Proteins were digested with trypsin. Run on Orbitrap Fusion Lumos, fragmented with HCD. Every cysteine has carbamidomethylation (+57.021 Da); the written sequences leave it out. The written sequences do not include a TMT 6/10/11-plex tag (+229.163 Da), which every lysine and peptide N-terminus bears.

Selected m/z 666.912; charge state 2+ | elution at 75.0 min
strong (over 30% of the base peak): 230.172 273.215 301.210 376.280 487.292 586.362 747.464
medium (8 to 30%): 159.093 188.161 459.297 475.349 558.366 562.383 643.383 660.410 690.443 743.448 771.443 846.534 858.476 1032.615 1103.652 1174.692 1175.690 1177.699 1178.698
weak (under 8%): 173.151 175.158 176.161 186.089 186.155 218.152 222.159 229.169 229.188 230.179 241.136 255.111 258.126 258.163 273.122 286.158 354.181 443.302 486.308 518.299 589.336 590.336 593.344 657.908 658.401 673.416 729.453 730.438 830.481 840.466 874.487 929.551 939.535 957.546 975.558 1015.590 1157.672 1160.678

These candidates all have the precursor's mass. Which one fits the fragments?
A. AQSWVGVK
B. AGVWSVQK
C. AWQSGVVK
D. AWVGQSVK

Option: D; peptide: AWVGQSVK. Number of matched b and y ions: 6 for A, 6 for B, 8 for C and 14 for D.

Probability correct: 99%
Annotation: 159.093 imm(W), 186.089 int GQ, 230.172 cleaved tag, 255.111 int GQS-H2O, 258.163 int WV-CO, 273.122 int GQS, 273.215 a(1), 286.158 int WV, 301.210 b(1), 376.280 y(1), 459.297 a(2), 475.349 y(2), 487.292 b(2), 558.366 a(3), 562.383 y(3), 586.362 b(3), 643.383 b(4), 657.908 p-H2O^2+, 658.401 p-NH3^2+, 673.416 y(4)-NH3, 690.443 y(4), 729.453 y(5)-H2O, 730.438 y(5)-NH3, 743.448 a(5), 747.464 y(5), 771.443 b(5), 830.481 a(6), 840.466 b(6)-H2O, 846.534 y(6), 858.476 b(6), 929.551 a(7), 939.535 b(7)-H2O, 957.546 b(7), 1015.590 y(7)-NH3, 1032.615 y(7)